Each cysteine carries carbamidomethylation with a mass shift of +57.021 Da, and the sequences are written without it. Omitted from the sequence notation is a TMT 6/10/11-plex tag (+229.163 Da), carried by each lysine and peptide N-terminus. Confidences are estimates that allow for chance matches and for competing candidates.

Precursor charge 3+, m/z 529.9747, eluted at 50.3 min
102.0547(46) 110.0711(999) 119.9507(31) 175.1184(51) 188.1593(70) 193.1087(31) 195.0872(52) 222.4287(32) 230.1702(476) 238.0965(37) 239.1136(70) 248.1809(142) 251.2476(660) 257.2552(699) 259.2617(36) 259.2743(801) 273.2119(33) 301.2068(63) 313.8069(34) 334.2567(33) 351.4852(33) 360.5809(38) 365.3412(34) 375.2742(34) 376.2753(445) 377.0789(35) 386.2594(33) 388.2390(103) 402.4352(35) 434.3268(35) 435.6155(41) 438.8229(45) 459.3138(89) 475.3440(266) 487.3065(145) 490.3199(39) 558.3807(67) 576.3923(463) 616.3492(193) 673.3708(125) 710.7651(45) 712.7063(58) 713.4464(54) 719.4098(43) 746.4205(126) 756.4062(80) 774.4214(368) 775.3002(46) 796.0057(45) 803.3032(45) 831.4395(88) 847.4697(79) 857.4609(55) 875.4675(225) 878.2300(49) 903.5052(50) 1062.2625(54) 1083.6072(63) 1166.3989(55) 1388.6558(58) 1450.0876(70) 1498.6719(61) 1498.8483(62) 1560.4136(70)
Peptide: ASVEGTTHTVK - near certain
PTMs: only the fixed ones | Chemical formula: C63[13C]8H120N16[15N]2O22 | Calculated monoisotopic mass: 1586.9034 Da | Precursor error: -0.7 ppm | Source protein: Plastin-3 (MGAL_10B016256, A0A8B6C763) | Species: Mytilus galloprovincialis | Precursor neutral mass: 1586.902 Da | Specificity: one end was not made by the enzyme
Ion assignments: 376.28 y1, 475.34 y2, 576.39 y3, 713.45 y4, 301.21 b1, 388.24 b2, 487.31 b3, 616.35 b4, 673.37 b5, 774.42 b6, 875.47 b7, 558.38 y3-H2O, 1083.61 y8-H2O, 756.41 b6-H2O, 857.46 b7-H2O, 273.21 a1, 459.31 a3, 746.42 a6, 847.47 a7, 239.11 internal TH, 102.05 imm(E), 110.07 imm(H), 230.17 tag ion

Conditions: The sample material stems from Mytilus galloprovincialis. Conditions of this sample: run type: fraction series; material: gills; mixed conditions: control, solvent control (acetone) and TDCPP 10 µg/L at 7 and 28 days; extract: high pH reversed-phase peptide fraction; fraction: fraction 6. enzyme=trypsin. The data come from LTQ Orbitrap Elite.